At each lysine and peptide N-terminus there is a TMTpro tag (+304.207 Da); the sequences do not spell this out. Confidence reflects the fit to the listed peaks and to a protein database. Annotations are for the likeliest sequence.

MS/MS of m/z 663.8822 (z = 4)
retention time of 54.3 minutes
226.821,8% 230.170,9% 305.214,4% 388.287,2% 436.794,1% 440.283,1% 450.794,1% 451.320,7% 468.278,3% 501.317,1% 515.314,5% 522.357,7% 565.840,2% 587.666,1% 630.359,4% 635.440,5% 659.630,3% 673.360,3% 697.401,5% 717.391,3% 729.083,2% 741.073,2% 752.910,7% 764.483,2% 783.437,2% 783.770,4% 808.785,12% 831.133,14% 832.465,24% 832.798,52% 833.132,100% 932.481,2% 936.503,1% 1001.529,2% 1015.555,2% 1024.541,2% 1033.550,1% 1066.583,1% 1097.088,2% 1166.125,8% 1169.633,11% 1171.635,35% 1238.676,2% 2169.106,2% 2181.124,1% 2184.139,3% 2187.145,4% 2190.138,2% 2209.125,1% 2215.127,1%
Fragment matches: [(451.320, "y1"), (522.357, "y2"), (635.440, "y3"), (764.483, "y4"), (697.401, "y10++"), (729.083, "y14+++"), (468.278, "b1"), (450.794, "b2++"), (515.314, "b3++"), (565.840, "b4++"), (630.359, "b5++"), (717.391, "b7++"), (752.910, "b8++"), (673.360, "b12+++"), (936.503, "b11-NH3++"), (440.283, "a1"), (659.630, "precursor-NH3++++"), (305.214, "intact tag")]
Peptide matches:
- YKETESSAVREELAK (confidence 99%)
PTMs: only the fixed ones | Formula: C98[13C]21H197N23[15N]6O37 | Precursor mass error: +1.7 ppm | Share of listed intensity explained: 17% | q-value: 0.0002 | Residues the ladder does not order: V9-E11

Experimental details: Digestion was done with trypsin. Analysis was carried out on Orbitrap Fusion Lumos.